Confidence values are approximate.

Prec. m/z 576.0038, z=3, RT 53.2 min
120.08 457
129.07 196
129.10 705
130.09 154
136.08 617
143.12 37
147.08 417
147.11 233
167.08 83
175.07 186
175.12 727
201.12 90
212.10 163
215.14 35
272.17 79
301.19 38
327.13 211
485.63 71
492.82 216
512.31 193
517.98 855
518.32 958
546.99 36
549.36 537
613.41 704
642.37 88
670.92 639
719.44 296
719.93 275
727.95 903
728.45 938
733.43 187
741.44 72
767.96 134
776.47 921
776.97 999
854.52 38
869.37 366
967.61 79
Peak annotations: y13++ iso1 (776.97); y13+++ iso1 (518.32); y12++ iso1 (728.45); y13++ (776.47); y12++ (727.95); y13+++ (517.98); y1+ (175.12); y10++ (613.41); y11++ (670.92); y9++ (549.36); a2+ (147.08); y12-NH3++ (719.44); y8++ (492.82); internal-PND (327.13); b2+ (175.07); internal-PN (212.10); y13-NH3++ (767.96); internal-SL (201.12); y5-NH3+ (642.37); y8-NH3+ (967.61); y6-NH3+ (741.44); y12+++ (485.63); y7-NH3+ (854.52); y14+++ (546.99)
Candidate: SSPNDKLLLVQSLRR - very high, 99%
Theoretical neutral mass: 1724.9897 Da; Share of listed intensity explained: 74%; Backbone bonds with an ion: 8 of 14; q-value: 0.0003; Order taken from the database: L8-R14

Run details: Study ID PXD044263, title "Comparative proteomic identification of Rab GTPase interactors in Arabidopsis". The analysed material came from Arabidopsis thaliana. Proteins were subjected to digestion with trypsin. Recorded on Q Exactive.